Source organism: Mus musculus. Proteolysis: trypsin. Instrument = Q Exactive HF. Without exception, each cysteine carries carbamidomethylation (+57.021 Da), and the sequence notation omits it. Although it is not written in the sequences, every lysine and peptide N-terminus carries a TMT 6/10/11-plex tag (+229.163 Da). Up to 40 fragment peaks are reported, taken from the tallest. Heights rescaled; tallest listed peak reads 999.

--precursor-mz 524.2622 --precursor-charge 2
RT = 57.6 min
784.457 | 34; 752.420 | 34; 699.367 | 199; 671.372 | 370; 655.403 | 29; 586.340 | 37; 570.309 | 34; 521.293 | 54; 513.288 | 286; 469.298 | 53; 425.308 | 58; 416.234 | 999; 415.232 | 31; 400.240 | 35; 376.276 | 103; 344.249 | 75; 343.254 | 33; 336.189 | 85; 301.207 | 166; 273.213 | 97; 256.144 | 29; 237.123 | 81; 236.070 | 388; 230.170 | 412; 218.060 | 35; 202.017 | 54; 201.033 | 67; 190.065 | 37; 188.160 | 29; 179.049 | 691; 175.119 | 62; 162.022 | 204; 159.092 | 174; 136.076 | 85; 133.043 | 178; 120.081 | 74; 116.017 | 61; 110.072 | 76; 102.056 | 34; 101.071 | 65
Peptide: ADPWLGC 99%
Mods: only the fixed ones; Precursor mass error: +3.9 ppm; Cleavages seen: 6 of 6; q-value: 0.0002; Protein: Small ribosomal subunit protein bS21m (Mrps21, P58059); Species: Mus musculus; Observed mass: 1046.510 Da
What each peak is:
416.234: b2
179.049: y1
230.170: intact tag
236.070: y2
671.372: a4
513.288: b3
699.367: b4
133.043: immonium C(cam)
159.092: immonium W
301.207: b1
273.213: a1
218.060: y2-H2O